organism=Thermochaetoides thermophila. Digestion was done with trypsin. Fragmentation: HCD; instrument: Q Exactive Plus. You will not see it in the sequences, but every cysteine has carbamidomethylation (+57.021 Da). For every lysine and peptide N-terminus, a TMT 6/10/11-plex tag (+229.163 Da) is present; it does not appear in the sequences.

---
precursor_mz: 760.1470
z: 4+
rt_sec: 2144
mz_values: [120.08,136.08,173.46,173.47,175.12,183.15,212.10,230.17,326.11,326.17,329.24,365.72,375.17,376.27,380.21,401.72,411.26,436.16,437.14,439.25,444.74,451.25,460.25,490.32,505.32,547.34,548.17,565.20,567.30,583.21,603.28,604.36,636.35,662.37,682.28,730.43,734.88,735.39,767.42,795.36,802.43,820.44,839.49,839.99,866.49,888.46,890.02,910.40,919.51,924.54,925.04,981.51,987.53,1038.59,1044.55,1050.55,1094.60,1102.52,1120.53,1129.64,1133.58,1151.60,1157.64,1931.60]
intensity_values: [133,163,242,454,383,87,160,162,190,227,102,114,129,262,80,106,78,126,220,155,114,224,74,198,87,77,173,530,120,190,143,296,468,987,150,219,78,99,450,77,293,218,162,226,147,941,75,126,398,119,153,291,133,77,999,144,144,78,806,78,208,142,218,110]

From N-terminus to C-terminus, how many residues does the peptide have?
Residue count: 23.

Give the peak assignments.
376.27 y1 +K | 490.32 y2 +N | 604.36 y3 +N | 767.42 y4 +Y | 866.49 y5 +V | 981.51 y6 +D | 1094.60 y7 +L | 734.88 y10++ +PNY | 636.35 b4 | 820.44 b6 +PS | 919.51 b7 +V | 1050.55 b8 +M | 1151.60 b9 +T | 802.43 b6-H2O | 1133.58 b9-H2O | 375.17 int(PNY) | 603.28 int(PNYLD) | 120.08 imm(F) | 136.08 imm(Y) | 230.17 intact tag | 735.39 y10++ isotope

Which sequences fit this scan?
TTGFPSVMTIFSAPNYLDVYNNK, 0.99